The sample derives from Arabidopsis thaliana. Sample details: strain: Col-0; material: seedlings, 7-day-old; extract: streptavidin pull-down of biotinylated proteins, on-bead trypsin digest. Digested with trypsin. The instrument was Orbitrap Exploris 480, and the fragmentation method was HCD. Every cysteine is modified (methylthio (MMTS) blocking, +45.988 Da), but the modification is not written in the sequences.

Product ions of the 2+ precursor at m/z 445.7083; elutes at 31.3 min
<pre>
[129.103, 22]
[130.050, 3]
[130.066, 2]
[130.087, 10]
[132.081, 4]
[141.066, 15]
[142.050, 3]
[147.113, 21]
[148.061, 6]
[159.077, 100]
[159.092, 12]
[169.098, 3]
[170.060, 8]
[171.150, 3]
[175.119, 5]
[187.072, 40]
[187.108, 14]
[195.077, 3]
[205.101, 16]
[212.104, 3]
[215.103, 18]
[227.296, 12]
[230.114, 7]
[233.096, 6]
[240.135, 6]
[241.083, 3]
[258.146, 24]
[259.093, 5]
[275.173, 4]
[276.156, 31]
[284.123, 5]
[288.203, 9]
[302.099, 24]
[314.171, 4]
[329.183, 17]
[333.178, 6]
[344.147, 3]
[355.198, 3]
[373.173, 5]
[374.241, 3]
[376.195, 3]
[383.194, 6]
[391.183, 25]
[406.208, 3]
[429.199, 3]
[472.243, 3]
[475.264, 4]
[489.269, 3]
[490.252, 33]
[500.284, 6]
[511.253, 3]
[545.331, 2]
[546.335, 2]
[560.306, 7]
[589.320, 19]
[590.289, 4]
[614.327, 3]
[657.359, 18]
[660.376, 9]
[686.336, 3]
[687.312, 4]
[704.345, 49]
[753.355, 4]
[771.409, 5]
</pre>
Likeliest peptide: DADVVDEK (near certain, 99%)
Modifications: none | Theoretical neutral mass: 889.4029 Da | Precursor mass error: -0.9 ppm | Matched intensity: 64% | Bond coverage: 6 of 7 | Observed mass: 889.402 Da | Order taken from the database: D1-A2
Interpreted peaks:
159.077: a2
704.345: y6
187.072: b2
490.252: y4
276.156: y2
391.183: y3
302.099: b3
258.146: y2-H2O
129.103: y1-H2O
147.113: y1
589.320: y5
215.103: int. DV
187.108: int. DV-CO
130.087: y1-NH3
373.173: y3-H2O
314.171: int. DVV
429.199: int. DVVD
344.147: int. VDE
472.243: y4-H2O
686.336: y6-H2O